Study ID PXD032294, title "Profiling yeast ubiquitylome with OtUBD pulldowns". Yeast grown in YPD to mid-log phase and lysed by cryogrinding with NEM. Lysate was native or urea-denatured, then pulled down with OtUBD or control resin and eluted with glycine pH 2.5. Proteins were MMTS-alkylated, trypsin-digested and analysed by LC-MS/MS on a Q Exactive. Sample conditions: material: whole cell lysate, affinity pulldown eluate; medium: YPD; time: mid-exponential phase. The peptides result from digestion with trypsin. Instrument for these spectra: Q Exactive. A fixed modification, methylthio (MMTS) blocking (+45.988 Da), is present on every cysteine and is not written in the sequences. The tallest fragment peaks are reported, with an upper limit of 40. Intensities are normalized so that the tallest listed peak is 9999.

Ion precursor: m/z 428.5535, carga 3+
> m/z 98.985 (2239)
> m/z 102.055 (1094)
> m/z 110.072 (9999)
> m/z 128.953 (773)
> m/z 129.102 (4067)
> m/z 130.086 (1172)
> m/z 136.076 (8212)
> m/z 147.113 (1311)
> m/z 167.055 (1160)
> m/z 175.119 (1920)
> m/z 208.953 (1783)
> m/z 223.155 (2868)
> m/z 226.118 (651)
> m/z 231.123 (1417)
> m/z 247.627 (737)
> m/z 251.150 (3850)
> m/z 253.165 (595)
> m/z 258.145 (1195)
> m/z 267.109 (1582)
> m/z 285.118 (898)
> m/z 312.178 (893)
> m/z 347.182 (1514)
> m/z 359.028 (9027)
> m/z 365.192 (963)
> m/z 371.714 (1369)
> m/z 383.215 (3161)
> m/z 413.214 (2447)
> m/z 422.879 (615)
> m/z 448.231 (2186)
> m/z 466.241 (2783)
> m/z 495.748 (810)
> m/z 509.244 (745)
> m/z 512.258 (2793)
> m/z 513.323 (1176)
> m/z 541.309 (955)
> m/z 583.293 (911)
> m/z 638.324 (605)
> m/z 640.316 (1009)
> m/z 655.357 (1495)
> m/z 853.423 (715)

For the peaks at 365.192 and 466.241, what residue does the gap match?
The interval measures 101.049 and matches threonine (T), residue mass 101.048.

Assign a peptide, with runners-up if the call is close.
HLNTYNKHEK - 99%

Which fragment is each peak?
imm E = 102.055, imm H = 110.072, y1-H2O+ = 129.102, y1-NH3+ = 130.086, imm Y = 136.076, y1+ = 147.113, a2+ = 223.155, b2+ = 251.150, y2-H2O+ = 258.145, int. HE = 267.109, b3-H2O+ = 347.182, b3+ = 365.192, y3+ = 413.214, p-NH3+++ = 422.879, b4-H2O+ = 448.231, b4+ = 466.241, b8-H2O++ = 495.748, int. NKHE = 509.244, y4+ = 541.309, y5-NH3+ = 638.324, y5+ = 655.357, b7-H2O+ = 853.423

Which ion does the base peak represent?
Identity of m/z 110.072: imm H - the immonium ion of histidine.

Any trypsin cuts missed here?
1 missed, following K7.

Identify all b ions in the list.
b2, b3 and b4.